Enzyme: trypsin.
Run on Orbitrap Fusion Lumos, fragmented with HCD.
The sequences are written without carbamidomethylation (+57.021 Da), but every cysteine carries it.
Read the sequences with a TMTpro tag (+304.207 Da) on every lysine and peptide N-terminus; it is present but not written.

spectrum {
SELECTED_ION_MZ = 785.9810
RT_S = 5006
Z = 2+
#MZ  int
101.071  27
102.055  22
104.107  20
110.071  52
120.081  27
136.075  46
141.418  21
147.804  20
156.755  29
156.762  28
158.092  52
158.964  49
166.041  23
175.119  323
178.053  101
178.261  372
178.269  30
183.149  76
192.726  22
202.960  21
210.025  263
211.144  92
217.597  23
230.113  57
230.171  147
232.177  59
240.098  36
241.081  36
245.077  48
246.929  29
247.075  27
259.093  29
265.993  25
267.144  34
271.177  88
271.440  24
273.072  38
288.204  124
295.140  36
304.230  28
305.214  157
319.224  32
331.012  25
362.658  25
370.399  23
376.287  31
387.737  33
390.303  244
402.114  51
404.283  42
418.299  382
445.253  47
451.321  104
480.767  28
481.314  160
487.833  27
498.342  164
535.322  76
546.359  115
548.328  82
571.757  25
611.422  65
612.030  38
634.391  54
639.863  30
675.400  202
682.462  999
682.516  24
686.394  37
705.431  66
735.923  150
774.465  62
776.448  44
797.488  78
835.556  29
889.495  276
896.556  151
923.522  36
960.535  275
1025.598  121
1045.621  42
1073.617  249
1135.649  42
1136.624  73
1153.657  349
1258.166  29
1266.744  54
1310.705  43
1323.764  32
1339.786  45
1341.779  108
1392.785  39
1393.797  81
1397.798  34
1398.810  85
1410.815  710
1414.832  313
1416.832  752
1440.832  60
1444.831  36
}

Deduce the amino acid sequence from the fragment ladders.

The precursor, m/z 785.9810 with charge state 2+, has neutral mass 1569.947 Da.

The y ladder begins at 19.018 (water plus a proton) and is read from the C-terminus:
y1 175.119: +156.101 = R
y2 288.204: +113.085 = L/I
y4 498.342: +210.138 = maybe L/I + P; order not shown
y5 611.422: +113.080 = L/I
y6 682.462: +71.040 = A
y7 797.488: +115.026 = D
y8 896.556: +99.068 = V
y9 1025.598: +129.042 = E
y10 1153.657: +128.059 = Q
From: last y ion; to: whole peptide (MH+); difference: 417.30 = L/I with the terminal +304.21

b-ion series, N-terminus onward, starting at 1.007 (a proton):
b1 418.299: +417.292 = L/I with the terminal +304.21
b2 546.359: +128.060 = Q
b3 675.400: +129.041 = E
b4 774.465: +99.065 = V
b5 889.495: +115.030 = D
b6 960.535: +71.040 = A
b7 1073.617: +113.082 = L/I

Sequence with mass gaps: LQEVDAL<210.138>LR. Any L could be I.

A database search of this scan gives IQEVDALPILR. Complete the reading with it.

210.138 = PI (calculated 210.137)
The peptide's calculated mass is 1569.941 Da.

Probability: 99%
Identified fragments: 101.07: imm(Q) | 102.06: imm(E) | 158.09: y1-NH3 | 175.12: y1 | 183.15: internal LP-CO | 211.14: internal LP | 271.18: y2-NH3 | 288.20: y2 | 305.21: intact tag | 390.30: a1 | 418.30: b1 | 481.31: y4-NH3 | 498.34: y4 | 546.36: b2 | 611.42: y5 | 675.40: b3 | 682.46: y6 | 774.47: b4 | 797.49: y7 | 889.50: b5 | 896.56: y8 | 960.54: b6 | 1025.60: y9 | 1045.62: a7 | 1073.62: b7 | 1135.65: y10-H2O | 1136.62: y10-NH3 | 1153.66: y10